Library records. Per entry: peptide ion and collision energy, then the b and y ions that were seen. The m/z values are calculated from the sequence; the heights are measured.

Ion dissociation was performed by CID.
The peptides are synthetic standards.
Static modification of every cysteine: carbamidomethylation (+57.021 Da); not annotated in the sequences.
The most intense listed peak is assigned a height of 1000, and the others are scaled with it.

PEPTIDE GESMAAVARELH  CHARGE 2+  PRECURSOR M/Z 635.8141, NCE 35
BEGIN PEAKS
• [187.0713,11] b2
• [269.1608,93] y2
• [274.1034,67] b3
• [398.2034,49] y3
• [398.2272,49] y7++
• [405.1439,21] b4
• [433.7458,56] y8++
• [437.2160,27] b9++
• [476.1810,206] b5
• [499.2660,123] y9++
• [501.7373,32] b10++
• [542.7820,405] y10++
• [547.2181,103] b6
• [554.3045,165] y4
• [558.2793,81] b11++
• [607.3033,60] y11++
• [625.3416,439] y5
• [646.2865,23] b7
• [717.3236,23] b8
• [724.4100,345] y6
• [795.4471,533] y7
• [866.4843,299] y8
• [873.4247,82] b9
• [997.5248,31] y9
• [1002.4673,304] b10
• [1084.5568,34] y10
• [1115.5514,1000] b11
END PEAKS

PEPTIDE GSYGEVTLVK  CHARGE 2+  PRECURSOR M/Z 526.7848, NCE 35
BEGIN PEAKS
• [147.1128,1] y1
• [246.1812,61] y2
• [280.1943,5] y5++
• [308.1241,30] b3
• [344.7156,1] y6++
• [359.2653,76] y3
• [365.1456,57] b4
• [373.2263,1] y7++
• [454.7580,1000] y8++
• [460.3130,206] y4
• [494.1881,81] b5
• [498.2740,27] y9++
• [559.3813,212] y5
• [593.2566,103] b6
• [688.4240,178] y6
• [694.3043,60] b7
• [745.4454,566] y7
• [807.3883,73] b8
• [906.4567,277] b9
• [908.5088,188] y8
END PEAKS

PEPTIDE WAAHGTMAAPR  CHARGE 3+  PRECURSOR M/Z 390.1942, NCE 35
BEGIN PEAKS
• [136.5895,10] y2++
• [172.1080,25] y3++
• [175.1190,20] y1
• [207.6266,62] y4++
• [233.6135,20] b4++
• [258.1237,220] b2
• [262.1242,57] b5++
• [272.1717,352] y2
• [273.1469,227] y5++
• [312.6481,183] b6++
• [323.6707,17] y6++
• [329.1608,21] b3
• [343.2088,411] y3
• [352.1814,21] y7++
• [413.6869,67] b8++
• [414.2459,888] y4
• [420.7109,15] y8++
• [449.2054,145] b9++
• [456.2294,917] y9++
• [466.2197,69] b4
• [491.7480,1000] y10++
• [523.2412,18] b5
• [545.2864,219] y5
• [624.2889,74] b6
• [646.3341,16] y6
• [703.3556,23] y7
• [755.3293,44] b7
• [826.3665,15] b8
END PEAKS

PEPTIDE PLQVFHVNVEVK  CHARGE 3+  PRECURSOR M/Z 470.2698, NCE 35
BEGIN PEAKS
• [147.1128,47] y1
• [211.1441,179] b2
• [246.1812,500] y2
• [339.2027,146] b3
• [344.2054,8] y6++
• [361.7029,238] b6++
• [375.2238,19] y3
• [411.2371,45] b7++
• [412.7349,114] y7++
• [438.2711,55] b4
• [474.2922,3] y4
• [486.2691,101] y8++
• [517.7927,214] b9++
• [535.8033,230] y9++
• [582.3140,875] b10++
• [585.3395,54] b5
• [588.3351,136] y5
• [599.8326,1000] y10++
• [631.8482,32] b11++
• [656.3746,613] y11++
• [687.4036,169] y6
• [722.3984,54] b6
• [821.4669,24] b7
• [824.4625,58] y7
• [935.5098,30] b8
• [971.5309,50] y8
• [1034.5781,24] b9
• [1070.5994,9] y9
• [1163.6207,15] b10
END PEAKS

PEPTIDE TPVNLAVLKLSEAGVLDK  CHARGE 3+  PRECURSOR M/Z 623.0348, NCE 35
BEGIN PEAKS
• [199.1077,44] b2
• [262.1397,48] y2
• [266.1605,1] y5++
• [298.1761,73] b3
• [301.6790,4] y6++
• [366.2003,5] y7++
• [375.2238,66] y3
• [409.7163,21] y8++
• [412.2191,61] b4
• [466.2584,92] y9++
• [468.7975,24] b9++
• [474.2922,44] y4
• [525.3031,232] b5
• [525.3395,232] b10++
• [530.3058,166] y10++
• [531.3137,214] y5
• [568.8555,44] b11++
• [586.8479,166] y11++
• [596.3402,87] b6
• [602.3508,263] y6
• [633.3768,6] b12++
• [636.3821,162] y12++
• [668.8954,9] b13++
• [671.9006,526] y13++
• [695.4086,159] b7
• [697.4061,17] b14++
• [728.4427,322] y14++
• [731.3934,168] y7
• [746.9403,33] b15++
• [785.4642,879] y15++
• [803.4824,17] b16++
• [808.4927,145] b8
• [818.4254,465] y8
• [834.9984,1000] y16++
• [860.9958,44] b17++
• [883.5247,212] y17++
• [931.5095,380] y9
• [936.5877,63] b9
• [1049.6718,15] b10
• [1059.6045,64] y10
• [1136.7037,1] b11
• [1172.6885,23] y11
• [1265.7463,7] b12
• [1271.7570,4] y12
• [1336.7834,3] b13
• [1342.7941,1] y13
• [1393.8049,3] b14
END PEAKS

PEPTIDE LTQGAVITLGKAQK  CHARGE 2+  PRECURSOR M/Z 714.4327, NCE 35
BEGIN PEAKS
• [215.1390,16] b2
• [275.1714,46] y2
• [343.1976,32] b3
• [346.2085,159] y3
• [373.2320,5] y7++
• [400.2191,44] b4
• [471.2562,100] b5
• [474.3035,94] y4
• [479.3082,9] y9++
• [531.3250,444] y5
• [543.3375,81] y11++
• [570.3246,173] b6
• [577.3506,25] b12++
• [607.3668,547] y12++
• [641.3799,40] b13++
• [644.4090,239] y6
• [657.8906,343] y13++
• [683.4086,205] b7
• [745.4567,722] y7
• [784.4564,74] b8
• [858.5407,1000] y8
• [897.5404,87] b9
• [954.5618,44] b10
• [957.6091,706] y9
• [1028.6462,143] y10
• [1082.6569,95] b11
• [1085.6677,446] y11
• [1153.6940,117] b12
• [1213.7263,73] y12
• [1281.7526,165] b13
END PEAKS

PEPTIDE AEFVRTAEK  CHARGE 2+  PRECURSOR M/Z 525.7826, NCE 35
BEGIN PEAKS
• [147.1128,1] y1
• [201.0870,143] b2
• [276.1554,48] y2
• [302.1661,5] b5++
• [347.1925,27] y3
• [348.1554,100] b3
• [352.2085,14] y6++
• [352.6899,14] b6++
• [388.2085,4] b7++
• [425.7427,1000] y7++
• [447.2238,11] b4
• [448.2402,82] y4
• [452.7298,11] b8++
• [490.2640,209] y8++
• [603.3250,101] b5
• [604.3413,222] y5
• [703.4097,220] y6
• [704.3726,205] b6
• [775.4097,271] b7
• [850.4781,429] y7
• [904.4523,740] b8
• [979.5208,8] y8
END PEAKS

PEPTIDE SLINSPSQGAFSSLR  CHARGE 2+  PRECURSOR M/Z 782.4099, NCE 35
BEGIN PEAKS
• [288.2030,17] y2
• [314.2074,40] b3
• [369.2007,6] y7++
• [375.2350,58] y3
• [428.2504,49] b4
• [433.2299,1] y8++
• [462.2671,159] y4
• [515.2824,150] b5
• [525.2723,159] y10++
• [568.7884,74] y11++
• [609.3355,180] y5
• [612.3351,9] b6
• [625.8098,213] y12++
• [680.3726,52] y6
• [682.3519,310] y13++
• [699.3672,14] b7
• [737.3940,234] y7
• [738.8939,70] y14++
• [827.4258,46] b8
• [865.4526,70] y8
• [884.4472,17] b9
• [952.4847,63] y9
• [955.4843,62] b10
• [1049.5375,1000] y10
• [1102.5527,72] b11
• [1136.5695,373] y11
• [1189.5848,38] b12
• [1250.6124,275] y12
• [1276.6168,11] b13
• [1363.6964,22] y13
• [1389.7009,26] b14
END PEAKS

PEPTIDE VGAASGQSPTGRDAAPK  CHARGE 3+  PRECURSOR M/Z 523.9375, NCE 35
BEGIN PEAKS
• [157.0972,50] b2
• [158.1050,3] y3++
• [228.1343,158] b3
• [244.1656,49] y2
• [251.1370,2] y5++
• [299.1714,160] b4
• [315.2027,7] y3
• [386.2034,108] b5
• [386.2398,108] y4
• [408.2221,5] y8++
• [443.2249,23] b6
• [456.7485,47] y9++
• [500.2645,97] y10++
• [501.2667,8] y5
• [535.2729,3] b12++
• [564.2938,63] y11++
• [571.2834,6] b7
• [592.7864,715] b13++
• [592.8046,715] y12++
• [628.3049,5] b14++
• [636.3206,904] y13++
• [657.3679,1] y6
• [658.3155,5] b8
• [663.8235,80] b15++
• [671.8391,770] y14++
• [707.3577,807] y15++
• [714.3893,3] y7
• [735.8684,1000] y16++
• [912.4897,3] y9
• [913.4374,2] b11
• [999.5218,2] y10
END PEAKS

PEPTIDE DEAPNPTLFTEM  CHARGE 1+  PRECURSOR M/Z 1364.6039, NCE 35
BEGIN PEAKS
• [380.1486,1] y3
• [413.1667,3] b4
• [527.2096,16] b5
• [527.2170,16] y4
• [624.2624,8] b6
• [640.3011,17] y5
• [725.3101,70] b7
• [741.3488,33] y6
• [838.3941,1000] b8
• [838.4015,1000] y7
• [952.4445,23] y8
• [985.4625,522] b9
• [1049.4972,953] y9
• [1086.5103,291] b10
• [1120.5343,425] y10
• [1215.5529,661] b11
• [1249.5769,16] y11
END PEAKS

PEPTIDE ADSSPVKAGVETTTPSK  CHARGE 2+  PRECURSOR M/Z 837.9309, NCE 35
BEGIN PEAKS
• [234.1448,1] y2
• [274.1034,3] b3
• [331.1976,199] y3
• [361.1354,5] b4
• [407.2087,6] b9++
• [432.2453,49] y4
• [456.7429,1] b10++
• [458.1881,15] b5
• [460.2402,2] y9++
• [521.2642,17] b11++
• [533.2930,22] y5
• [557.2566,27] b6
• [559.8062,45] y11++
• [609.3405,10] y12++
• [622.3119,3] b13++
• [634.3406,91] y6
• [657.8668,305] y13++
• [672.8357,3] b14++
• [685.3515,29] b7
• [701.3828,63] y14++
• [721.3621,8] b15++
• [744.8989,1000] y15++
• [756.3887,88] b8
• [763.3832,93] y7
• [764.8781,29] b16++
• [802.4123,44] y16++
• [813.4101,23] b9
• [862.4517,36] y8
• [912.4785,36] b10
• [919.4731,327] y9
• [990.5102,365] y10
• [1041.5211,54] b11
• [1118.6052,160] y11
• [1142.5688,17] b12
• [1217.6736,33] y12
• [1243.6165,30] b13
• [1314.7263,101] y13
• [1344.6642,145] b14
• [1401.7584,4] y14
• [1441.7169,2] b15
• [1488.7904,1] y15
• [1528.7489,11] b16
END PEAKS

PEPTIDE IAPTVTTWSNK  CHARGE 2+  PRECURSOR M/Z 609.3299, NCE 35
BEGIN PEAKS
• [185.1284,8] b2
• [261.1557,3] y2
• [282.1812,1] b3
• [348.1878,10] y3
• [368.6848,1] y6++
• [383.2289,4] b4
• [418.2191,1] y7++
• [468.7429,1] y8++
• [482.2973,25] b5
• [517.2693,1000] y9++
• [534.2671,11] y4
• [552.7878,21] y10++
• [583.3450,11] b6
• [635.3148,14] y5
• [684.3926,5] b7
• [736.3624,56] y6
• [835.4308,14] y7
• [870.4720,9] b8
• [936.4785,7] y8
• [957.5040,3] b9
• [1033.5312,82] y9
• [1071.5470,2] b10
• [1104.5684,3] y10
END PEAKS

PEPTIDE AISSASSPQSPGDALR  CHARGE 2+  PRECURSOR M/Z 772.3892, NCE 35
BEGIN PEAKS
• [272.1605,7] b3
• [288.2030,13] y2
• [359.1925,41] b4
• [359.2401,41] y3
• [422.2196,1] y8++
• [430.2296,46] b5
• [470.7460,11] y9++
• [474.2671,14] y4
• [514.2620,7] y10++
• [517.2617,57] b6
• [531.2885,15] y5
• [593.2966,6] y12++
• [604.2937,118] b7
• [628.3413,417] y6
• [636.8126,55] y13++
• [680.3286,235] y14++
• [701.3464,5] b8
• [715.3734,187] y7
• [736.8706,12] y15++
• [829.4050,69] b9
• [843.4319,25] y8
• [916.4371,166] b10
• [940.4847,1000] y9
• [1013.4898,5] b11
• [1027.5167,285] y10
• [1070.5112,6] b12
• [1114.5487,335] y11
• [1185.5382,76] b13
• [1185.5858,76] y12
• [1256.5753,19] b14
• [1272.6179,16] y13
• [1359.6499,19] y14
• [1369.6594,47] b15
END PEAKS

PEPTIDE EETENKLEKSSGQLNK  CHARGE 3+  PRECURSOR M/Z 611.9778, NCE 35
BEGIN PEAKS
• [251.6528,1] y4++
• [259.0925,32] b2
• [261.1557,63] y2
• [280.1635,2] y5++
• [323.6796,5] y6++
• [360.1401,16] b3
• [367.1956,65] y7++
• [374.2398,52] y3
• [422.7060,44] b7++
• [431.2431,214] y8++
• [487.2273,33] b8++
• [489.1827,14] b4
• [495.7644,78] y9++
• [502.2984,32] y4
• [551.2748,42] b9++
• [552.3064,126] y10++
• [559.3198,222] y5
• [616.3539,51] y11++
• [638.3068,6] b11++
• [646.3519,306] y6
• [666.8175,25] b12++
• [673.3754,490] y12++
• [731.3206,34] b6
• [733.3839,754] y7
• [737.8966,206] y13++
• [787.3889,36] b14++
• [788.4205,1000] y14++
• [844.4047,357] b7
• [844.4103,357] b15++
• [861.4789,102] y8
• [973.4473,93] b8
• [990.5214,31] y9
• [1101.5422,13] b9
• [1103.6055,13] y10
• [1188.5742,1] b10
• [1231.7004,1] y11
• [1332.6278,1] b12
END PEAKS